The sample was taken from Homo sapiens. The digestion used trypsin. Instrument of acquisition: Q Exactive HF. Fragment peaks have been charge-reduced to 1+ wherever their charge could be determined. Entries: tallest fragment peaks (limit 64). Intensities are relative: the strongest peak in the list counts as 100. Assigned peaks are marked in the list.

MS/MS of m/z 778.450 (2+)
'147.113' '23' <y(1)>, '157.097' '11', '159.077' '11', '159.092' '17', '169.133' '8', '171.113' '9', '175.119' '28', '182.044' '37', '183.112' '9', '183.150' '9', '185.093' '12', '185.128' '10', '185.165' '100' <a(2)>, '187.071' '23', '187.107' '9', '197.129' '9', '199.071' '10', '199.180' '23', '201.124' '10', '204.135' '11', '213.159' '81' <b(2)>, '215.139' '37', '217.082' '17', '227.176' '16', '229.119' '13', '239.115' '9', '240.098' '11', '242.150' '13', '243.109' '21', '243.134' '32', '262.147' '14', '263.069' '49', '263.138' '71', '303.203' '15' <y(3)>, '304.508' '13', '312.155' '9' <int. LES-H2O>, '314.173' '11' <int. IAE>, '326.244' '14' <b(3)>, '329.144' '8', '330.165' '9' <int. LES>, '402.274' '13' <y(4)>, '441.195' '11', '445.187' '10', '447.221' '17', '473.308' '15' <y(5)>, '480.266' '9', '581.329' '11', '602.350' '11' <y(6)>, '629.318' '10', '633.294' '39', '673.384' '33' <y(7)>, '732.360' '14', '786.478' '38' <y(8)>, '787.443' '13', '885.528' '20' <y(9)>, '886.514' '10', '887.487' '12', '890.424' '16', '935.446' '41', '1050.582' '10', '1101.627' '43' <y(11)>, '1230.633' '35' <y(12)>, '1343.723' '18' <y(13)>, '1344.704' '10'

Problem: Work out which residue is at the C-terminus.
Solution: K, that is, lysine.

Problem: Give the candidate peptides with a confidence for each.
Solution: VILESEVIAEAVGVK
Confidence: very high, 99%

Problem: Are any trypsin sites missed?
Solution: No site was missed.

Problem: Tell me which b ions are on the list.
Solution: b2 and b3.